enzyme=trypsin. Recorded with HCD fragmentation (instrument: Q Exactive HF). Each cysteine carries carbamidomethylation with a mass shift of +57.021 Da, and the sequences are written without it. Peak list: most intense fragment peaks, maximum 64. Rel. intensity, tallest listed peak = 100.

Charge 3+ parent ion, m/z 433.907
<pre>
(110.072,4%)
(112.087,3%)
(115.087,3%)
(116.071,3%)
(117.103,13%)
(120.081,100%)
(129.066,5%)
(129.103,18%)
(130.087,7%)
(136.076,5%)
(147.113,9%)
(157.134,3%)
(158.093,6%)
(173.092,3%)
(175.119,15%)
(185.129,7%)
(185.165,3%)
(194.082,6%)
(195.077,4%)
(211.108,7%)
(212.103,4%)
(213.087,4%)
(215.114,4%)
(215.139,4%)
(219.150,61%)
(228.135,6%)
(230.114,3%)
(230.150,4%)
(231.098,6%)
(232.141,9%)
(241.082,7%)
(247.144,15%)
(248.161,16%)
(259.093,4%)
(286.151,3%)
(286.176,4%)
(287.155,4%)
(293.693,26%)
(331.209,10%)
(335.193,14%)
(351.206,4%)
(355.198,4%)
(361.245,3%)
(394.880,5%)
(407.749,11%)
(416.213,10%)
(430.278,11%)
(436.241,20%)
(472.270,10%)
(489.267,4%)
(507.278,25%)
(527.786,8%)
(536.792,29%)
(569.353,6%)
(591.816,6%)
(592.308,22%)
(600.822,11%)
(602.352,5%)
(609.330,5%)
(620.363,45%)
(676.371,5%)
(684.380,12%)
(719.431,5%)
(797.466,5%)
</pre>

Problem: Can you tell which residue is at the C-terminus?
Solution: Arginine [R].

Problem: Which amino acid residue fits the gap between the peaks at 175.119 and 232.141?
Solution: The separation is 57.022, consistent with glycine (G) at residue mass 57.021.

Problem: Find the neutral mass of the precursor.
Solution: Evaluating 3 × (m/z − 1.00728) gives 1298.699 Da.

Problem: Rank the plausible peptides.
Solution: VQEEIDRVVGR
Chance of being right: 0.99
Not ruled out: none close

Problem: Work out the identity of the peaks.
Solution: 112.087 imm. R-NH3, 158.093 y1-NH3, 175.119 y1, 211.108 b2-NH3, 215.114 y2-NH3, 228.135 b2, 232.141 y2, 293.693 y5 2+, 331.209 y3, 351.206 y6 2+, 407.749 y7 2+, 430.278 y4, 472.270 y8 2+, 527.786 y9-H2O 2+, 536.792 y9 2+, 569.353 y5-NH3, 591.816 y10-H2O 2+, 592.308 y10-NH3 2+, 600.822 y10 2+, 684.380 y6-NH3, 797.466 y7-NH3
Probable second peptide in the scan: FVIATSTK, 2+, precursor 433.75. Ions: 147.113 y1, 247.144 b2, 248.161 y2, 335.193 y3, 436.241 y4, 507.278 y5, 620.363 y6, 719.431 y7